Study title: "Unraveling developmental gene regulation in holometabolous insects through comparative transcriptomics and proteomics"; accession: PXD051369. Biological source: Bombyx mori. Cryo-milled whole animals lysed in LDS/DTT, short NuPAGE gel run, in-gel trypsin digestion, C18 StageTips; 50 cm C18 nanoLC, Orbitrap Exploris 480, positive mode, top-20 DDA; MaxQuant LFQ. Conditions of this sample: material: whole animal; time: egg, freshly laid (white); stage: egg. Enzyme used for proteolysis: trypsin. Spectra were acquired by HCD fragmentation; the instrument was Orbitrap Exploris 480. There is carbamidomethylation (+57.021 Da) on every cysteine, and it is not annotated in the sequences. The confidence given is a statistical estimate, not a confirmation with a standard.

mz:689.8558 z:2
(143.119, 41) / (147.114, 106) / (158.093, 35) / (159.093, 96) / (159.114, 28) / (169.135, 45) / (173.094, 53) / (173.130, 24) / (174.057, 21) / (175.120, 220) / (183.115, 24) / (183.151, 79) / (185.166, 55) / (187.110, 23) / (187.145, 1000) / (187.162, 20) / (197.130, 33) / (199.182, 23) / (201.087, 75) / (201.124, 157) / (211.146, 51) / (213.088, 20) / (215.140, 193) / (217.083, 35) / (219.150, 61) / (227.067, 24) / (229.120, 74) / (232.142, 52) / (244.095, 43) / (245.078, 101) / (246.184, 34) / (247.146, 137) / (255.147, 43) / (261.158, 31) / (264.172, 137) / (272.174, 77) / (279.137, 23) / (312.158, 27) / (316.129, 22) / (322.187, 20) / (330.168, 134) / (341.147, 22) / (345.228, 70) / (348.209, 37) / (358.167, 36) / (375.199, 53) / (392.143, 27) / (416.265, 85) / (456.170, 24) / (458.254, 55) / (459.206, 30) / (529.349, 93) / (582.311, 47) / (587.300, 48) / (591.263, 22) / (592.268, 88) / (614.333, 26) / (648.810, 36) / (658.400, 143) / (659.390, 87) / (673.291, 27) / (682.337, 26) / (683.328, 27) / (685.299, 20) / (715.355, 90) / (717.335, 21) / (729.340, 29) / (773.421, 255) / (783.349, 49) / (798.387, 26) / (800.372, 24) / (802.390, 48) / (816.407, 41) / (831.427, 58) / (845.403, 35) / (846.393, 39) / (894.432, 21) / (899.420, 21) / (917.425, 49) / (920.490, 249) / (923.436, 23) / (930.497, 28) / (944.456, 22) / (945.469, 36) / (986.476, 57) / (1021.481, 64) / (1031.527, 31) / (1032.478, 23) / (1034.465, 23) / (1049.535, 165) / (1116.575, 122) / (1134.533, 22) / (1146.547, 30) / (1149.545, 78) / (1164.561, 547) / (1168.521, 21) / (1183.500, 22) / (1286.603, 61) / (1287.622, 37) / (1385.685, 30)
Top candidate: TLDEFDELAGIR (confidence 90%)
Mods: none; Mass error: +14.1 ppm; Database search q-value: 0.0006; Measured neutral mass: 1377.697 Da; Residues the ladder does not order: T1-L2, D6-E7, G10-I11
Identified fragments:
y1	175.120
y3	345.228
y4	416.265
y5	529.349
y7	773.421
y8	920.490
y9	1049.535
y10	1164.561
b2	215.140
b3	330.168
y1-NH3	158.093
y9-H2O	1031.527
y10-H2O	1146.547
b2-H2O	197.130
b3-H2O	312.158
a2	187.145
internal-LD-CO	201.124
internal-DE-CO	217.083
internal-DE-H2O	227.067
internal-LD	229.120
internal-DE	245.078
Likely co-fragmented peptide: AEVYSHVHMELISVDQDSGAEWPR/4 at m/z 689.58, with b2 201.087, y2 272.174, y3 458.254, y4 587.300, y6 715.355, y7 802.390